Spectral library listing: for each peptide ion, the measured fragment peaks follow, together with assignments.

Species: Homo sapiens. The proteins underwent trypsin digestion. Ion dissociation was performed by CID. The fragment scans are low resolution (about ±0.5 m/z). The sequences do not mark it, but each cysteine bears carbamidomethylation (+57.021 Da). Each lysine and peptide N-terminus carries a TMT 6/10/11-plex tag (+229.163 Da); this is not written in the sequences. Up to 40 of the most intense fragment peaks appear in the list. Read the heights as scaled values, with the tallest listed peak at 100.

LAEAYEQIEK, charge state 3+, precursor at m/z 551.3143
240.12 5
258.44 4
309.74 7 y3++
364.51 10
365.50 7
373.73 5 y4++
376.33 39 y1
377.29 7 y1 isotope
397.84 5
414.20 4 b2
429.62 8
438.30 6 y5++
448.35 5
453.95 52 b6++
474.01 5
487.36 6 y2-H2O
489.44 6
504.50 6
505.48 100 y2
510.68 5
517.90 30 b7++
529.17 5
534.77 11
539.66 13
542.28 20
543.18 15
560.48 10
574.50 85 b8++
603.27 6
610.23 7
614.34 10 b4
618.41 12 y3
638.84 20 b9++
746.99 7
747.95 6
777.18 13
778.20 5
906.38 4 b6
1034.64 24 b7
1035.60 8 b7 isotope
Confidence: 0.99